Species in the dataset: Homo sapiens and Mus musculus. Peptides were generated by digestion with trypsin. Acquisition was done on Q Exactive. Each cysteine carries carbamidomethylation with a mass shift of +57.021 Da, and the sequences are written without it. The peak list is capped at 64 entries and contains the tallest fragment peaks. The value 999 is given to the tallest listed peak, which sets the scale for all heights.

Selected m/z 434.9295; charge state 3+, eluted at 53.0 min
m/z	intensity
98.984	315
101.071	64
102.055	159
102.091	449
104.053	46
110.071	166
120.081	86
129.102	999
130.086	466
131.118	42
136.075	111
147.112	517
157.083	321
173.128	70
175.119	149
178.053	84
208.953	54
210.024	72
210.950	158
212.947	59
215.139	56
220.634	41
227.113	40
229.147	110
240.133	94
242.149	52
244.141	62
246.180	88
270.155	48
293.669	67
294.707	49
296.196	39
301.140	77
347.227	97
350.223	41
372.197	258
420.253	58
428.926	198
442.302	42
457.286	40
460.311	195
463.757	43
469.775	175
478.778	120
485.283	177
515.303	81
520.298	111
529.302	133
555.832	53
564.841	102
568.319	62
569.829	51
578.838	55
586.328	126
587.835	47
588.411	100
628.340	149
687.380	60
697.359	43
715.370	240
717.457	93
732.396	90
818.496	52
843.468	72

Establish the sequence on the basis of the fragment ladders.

For precursor m/z 434.9295 and charge 3+: neutral mass 1301.767 Da.

Start at 19.018 (water plus a proton) and follow the y series from the C-terminus:
y1 147.112: +128.094 = K
y2 246.180: +99.068 = V
y3 347.227: +101.047 = T
y4 460.311: +113.084 = L/I
y5 588.411: +128.100 = K
y6 717.457: +129.046 = E
y7 818.496: +101.039 = T
Last y ion to whole peptide (MH+): 484.28 = residues left unassigned

From a start of one proton (1.007), the b ions read from the N-terminal end:
b2 244.141: +243.134 = a gap (could be D + K, or R + S, in either order)
b3 372.197: +128.056 = Q
b4 485.283: +113.086 = L/I
b5 586.328: +101.045 = T
b6 715.370: +129.042 = E
b7 843.468: +128.098 = K

So far the sequence reads {243.134}QLTEKLTVK, with masses in place of the unread parts. L = Leu or Ile.

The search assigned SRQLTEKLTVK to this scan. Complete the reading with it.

Gap 243.134 -> SR (243.133)
The peptide's calculated mass is 1301.767 Da.

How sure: near certain
Annotated peaks: 101.07 = imm. Q | 102.06 = imm. E | 129.10 = y1-H2O | 130.09 = y1-NH3 | 147.11 = y1 | 215.14 = int(LT) | 227.11 = b2-NH3 | 242.15 = int(QL) | 244.14 = b2 | 246.18 = y2 | 293.67 = b5 2+ | 294.71 = y5 2+ | 347.23 = y3 | 350.22 = y6-H2O 2+ | 372.20 = b3 | 428.93 = parent-H2O 3+ | 442.30 = y4-H2O | 457.29 = y8-H2O 2+ | 460.31 = y4 | 469.78 = b8-H2O 2+ | 478.78 = b8 2+ | 485.28 = b4 | 520.30 = b9-H2O 2+ | 529.30 = b9 2+ | 568.32 = b5-H2O | 569.83 = b10-H2O 2+ | 578.84 = b10 2+ | 586.33 = b5 | 588.41 = y5 | 687.38 = a6 | 697.36 = b6-H2O | 715.37 = b6 | 717.46 = y6 | 818.50 = y7 | 843.47 = b7